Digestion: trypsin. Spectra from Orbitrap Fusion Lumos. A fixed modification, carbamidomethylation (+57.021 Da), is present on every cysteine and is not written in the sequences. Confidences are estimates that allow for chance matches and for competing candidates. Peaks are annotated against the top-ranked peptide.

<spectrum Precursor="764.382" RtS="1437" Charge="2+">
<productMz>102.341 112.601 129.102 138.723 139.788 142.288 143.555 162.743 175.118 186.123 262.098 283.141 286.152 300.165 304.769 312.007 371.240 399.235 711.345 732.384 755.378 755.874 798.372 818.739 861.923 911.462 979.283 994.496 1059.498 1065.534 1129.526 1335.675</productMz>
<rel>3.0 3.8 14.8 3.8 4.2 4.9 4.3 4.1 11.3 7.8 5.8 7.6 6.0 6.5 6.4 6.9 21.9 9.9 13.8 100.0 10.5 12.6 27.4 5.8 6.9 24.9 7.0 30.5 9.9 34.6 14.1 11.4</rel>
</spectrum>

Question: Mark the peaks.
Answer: 732.384 [parent-CH4SO^2+]; 1065.534 [y10-CH4SO]; 994.496 [y9-CH4SO]; 798.372 [y7]; 911.462 [y8]; 371.240 [a4]; 1129.526 [y10]; 711.345 [y6]; 755.874 [parent-NH3^2+]; 175.118 [y1]; 755.378 [parent-H2O^2+]; 399.235 [b4]; 186.123 [b2]; 283.141 [b3-NH3]; 300.165 [b3]; 286.152 [y2-NH3]

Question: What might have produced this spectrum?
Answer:
#1 KGNVAM[+15.9949]LSASYSQR - 99%